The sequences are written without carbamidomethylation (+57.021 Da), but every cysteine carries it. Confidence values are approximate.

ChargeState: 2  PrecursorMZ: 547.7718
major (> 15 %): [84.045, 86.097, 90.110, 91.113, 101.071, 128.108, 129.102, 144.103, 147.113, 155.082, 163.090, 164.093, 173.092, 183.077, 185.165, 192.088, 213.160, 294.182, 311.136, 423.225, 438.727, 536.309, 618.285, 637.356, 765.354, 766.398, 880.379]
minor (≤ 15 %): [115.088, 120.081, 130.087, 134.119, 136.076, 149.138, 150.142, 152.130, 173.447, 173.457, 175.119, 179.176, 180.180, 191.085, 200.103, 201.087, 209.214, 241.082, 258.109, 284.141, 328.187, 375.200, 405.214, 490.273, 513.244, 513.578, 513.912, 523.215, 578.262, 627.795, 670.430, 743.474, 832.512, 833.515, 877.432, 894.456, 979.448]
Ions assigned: 84.045 is E-H2O immonium, 86.097 is L/I immonium, 101.071 is Q immonium, 120.081 is F immonium, 129.102 is y1-H2O, 130.087 is y1-NH3, 147.113 is y1, 173.092 is a2, 183.077 is b2-H2O, 201.087 is b2, 294.182 is y2, 311.136 is b3-H2O, 405.214 is y3-H2O, 423.225 is y3, 438.727 is y7-H2O^2, 536.309 is y4, 637.356 is y5, 766.398 is y6, 877.432 is y7-NH3, 894.456 is y7
Best candidate: EAQETLEFK
Est. probability: 0.99
Next best: none
Chemical formula: C48H75N11O18
Intensity explained: 39%
Measured neutral mass: 1093.529 Da
Residues whose order the peaks leave open: E1-A2

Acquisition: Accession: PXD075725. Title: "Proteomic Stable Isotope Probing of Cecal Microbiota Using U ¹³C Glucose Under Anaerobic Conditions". Experimental condition: organism: mouse cecal microbiota; treatment: 100% U-13C glucose labelling; medium: deoxygenated M9 medium with 0.3 g/L sodium thioglycolate; setting: anaerobic incubation. Protease used: trypsin. Spectra were recorded on Orbitrap Fusion Lumos using HCD fragmentation.